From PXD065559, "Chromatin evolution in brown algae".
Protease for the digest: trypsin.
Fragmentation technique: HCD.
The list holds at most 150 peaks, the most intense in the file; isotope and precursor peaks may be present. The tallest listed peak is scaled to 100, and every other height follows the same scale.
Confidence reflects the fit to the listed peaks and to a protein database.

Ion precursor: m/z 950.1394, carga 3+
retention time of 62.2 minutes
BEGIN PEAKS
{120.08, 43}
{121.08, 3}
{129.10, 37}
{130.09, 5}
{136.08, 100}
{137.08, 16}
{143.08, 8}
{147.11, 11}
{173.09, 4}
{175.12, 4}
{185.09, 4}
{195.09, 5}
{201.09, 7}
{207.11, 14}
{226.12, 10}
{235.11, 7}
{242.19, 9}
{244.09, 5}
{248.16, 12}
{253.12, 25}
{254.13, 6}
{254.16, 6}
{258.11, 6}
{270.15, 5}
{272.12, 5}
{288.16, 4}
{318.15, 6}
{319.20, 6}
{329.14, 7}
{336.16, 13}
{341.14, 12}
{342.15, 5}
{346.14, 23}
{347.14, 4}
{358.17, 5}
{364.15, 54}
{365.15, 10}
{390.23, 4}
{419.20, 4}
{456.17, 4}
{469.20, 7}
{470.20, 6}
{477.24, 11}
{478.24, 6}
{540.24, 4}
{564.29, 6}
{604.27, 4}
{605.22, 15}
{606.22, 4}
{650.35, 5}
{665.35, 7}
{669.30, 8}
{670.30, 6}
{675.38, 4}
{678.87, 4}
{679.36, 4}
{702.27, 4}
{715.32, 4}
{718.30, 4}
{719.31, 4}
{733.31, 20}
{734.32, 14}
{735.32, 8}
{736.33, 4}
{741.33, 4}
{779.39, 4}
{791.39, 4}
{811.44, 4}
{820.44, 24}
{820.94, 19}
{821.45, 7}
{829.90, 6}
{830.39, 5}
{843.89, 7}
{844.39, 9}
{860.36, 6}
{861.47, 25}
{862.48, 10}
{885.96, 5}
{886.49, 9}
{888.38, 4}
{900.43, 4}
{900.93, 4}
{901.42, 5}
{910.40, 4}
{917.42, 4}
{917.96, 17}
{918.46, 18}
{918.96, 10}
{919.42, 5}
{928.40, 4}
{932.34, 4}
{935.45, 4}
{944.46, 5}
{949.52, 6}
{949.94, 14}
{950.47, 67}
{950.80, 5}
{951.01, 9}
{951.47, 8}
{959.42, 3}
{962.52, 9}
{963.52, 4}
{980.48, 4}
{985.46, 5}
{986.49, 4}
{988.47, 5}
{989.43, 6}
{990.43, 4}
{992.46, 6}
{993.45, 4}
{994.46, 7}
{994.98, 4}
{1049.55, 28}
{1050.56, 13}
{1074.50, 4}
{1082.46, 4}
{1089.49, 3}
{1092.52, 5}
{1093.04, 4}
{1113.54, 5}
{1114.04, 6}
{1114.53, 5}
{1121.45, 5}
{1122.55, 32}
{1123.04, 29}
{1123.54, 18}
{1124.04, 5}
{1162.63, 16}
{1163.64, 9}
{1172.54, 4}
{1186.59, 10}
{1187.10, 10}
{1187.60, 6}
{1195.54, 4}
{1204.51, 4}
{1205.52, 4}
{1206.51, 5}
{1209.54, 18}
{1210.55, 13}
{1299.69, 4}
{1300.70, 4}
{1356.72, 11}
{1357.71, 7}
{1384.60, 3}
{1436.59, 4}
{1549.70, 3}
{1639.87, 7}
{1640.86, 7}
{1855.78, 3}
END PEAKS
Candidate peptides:
#1 (+27.99)-TSFIKPYNDDPSVGHLSTPVTSSAATK - leaning
#2 TS(+27.99)FIKPYNDDPSVGHLSTPVTSSAATK - doubtful
#3 T(+27.99)SFIKPYNDDPSVGHLSTPVTSSAATK - doubtful
Measured neutral mass: 2847.396 Da
Fragment ions under the best match: 120.08 is Imm-F | 121.08 is Imm-F M+1 | 129.10 is y1-H2O | 130.09 is y1-NH3 | 136.08 is Imm-Y | 137.08 is Imm-Y M+1 | 143.08 is internal AA | 147.11 is y1 | 173.09 is internal AT | 185.09 is internal PS | 195.09 is internal GH | 207.11 is internal SF-CO | 235.11 is internal SF | 242.19 is internal IK | 248.16 is y2 | 270.15 is internal VTS-H2O | 288.16 is internal VTS | 319.20 is y3 | 336.16 is a3 | 346.14 is b3-H2O | 347.14 is b3-H2O M+1 | 364.15 is b3 | 365.15 is b3 M+1 | 390.23 is y4 | 477.24 is b4 | 478.24 is internal PSVGH | 564.29 is y6 | 650.35 is y13++ | 665.35 is y7 | 678.87 is y14++ | 811.44 is y17-H2O++ | 820.44 is y17++ | 820.94 is y17++ M+1 | 843.89 is b15++ | 844.39 is b15++ M+1 | 861.47 is y9 | 900.43 is b16++ | 900.93 is b16++ M+1 | 935.45 is y19++ | 944.46 is prec-NH3+++ | 962.52 is y10 | 985.46 is b18-H2O++ | 994.46 is b18++ | 1049.55 is y11 | 1050.56 is y11 M+1 | 1092.52 is b20++ | 1113.54 is y22-H2O++ | 1114.04 is y22-H2O++ M+1 | 1122.55 is y22++ | 1123.04 is y22++ M+1 | 1123.54 is y22++ M+2 | 1124.04 is y22++ M+3 | 1162.63 is y12 | 1163.64 is y12 M+1 | 1186.59 is b22++ | 1187.10 is b22++ M+1 | 1187.60 is b22++ M+2 | 1209.54 is b10 | 1210.55 is b10 M+1 | 1299.69 is y13 | 1300.70 is y13 M+1 | 1356.72 is y14 | 1357.71 is y14 M+1 | 1549.70 is b14 | 1639.87 is y17